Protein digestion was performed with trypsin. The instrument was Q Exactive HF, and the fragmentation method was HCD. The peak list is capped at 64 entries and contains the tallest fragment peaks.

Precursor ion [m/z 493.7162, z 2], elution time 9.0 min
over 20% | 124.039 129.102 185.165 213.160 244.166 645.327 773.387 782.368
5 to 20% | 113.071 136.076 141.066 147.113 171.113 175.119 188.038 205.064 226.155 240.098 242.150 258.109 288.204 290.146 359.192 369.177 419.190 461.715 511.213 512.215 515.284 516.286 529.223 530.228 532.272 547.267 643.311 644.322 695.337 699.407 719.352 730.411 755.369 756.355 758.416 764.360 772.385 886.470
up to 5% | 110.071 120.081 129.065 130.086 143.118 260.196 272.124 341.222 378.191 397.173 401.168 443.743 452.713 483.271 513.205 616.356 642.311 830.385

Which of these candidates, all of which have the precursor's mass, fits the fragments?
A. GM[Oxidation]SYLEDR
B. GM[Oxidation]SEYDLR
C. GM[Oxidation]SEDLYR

Final answer: A, GM[Oxidation]SYLEDR. A count of matched b and y ions gives 7 for A, 5 for B and 4 for C.

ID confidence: very high, 99%
Peak assignments: immonium Y = 136.076 | b2-CH4SO = 141.066 | y1 = 175.119 | b2 = 205.064 | y2 = 290.146 | y3 = 419.190 | prec-CH4SO^2 = 461.715 | y4 = 532.272 | y5 = 695.337 | y6-H2O = 764.360 | y6 = 782.368
Further peaks fit a co-eluting peptide: VLQEGVDPK (2+, m/z 492.77): y1 = 147.113 | b2 = 213.160 | y2 = 244.166 | y3 = 359.192 | y5 = 515.284 | y6 = 644.322 | y7 = 772.385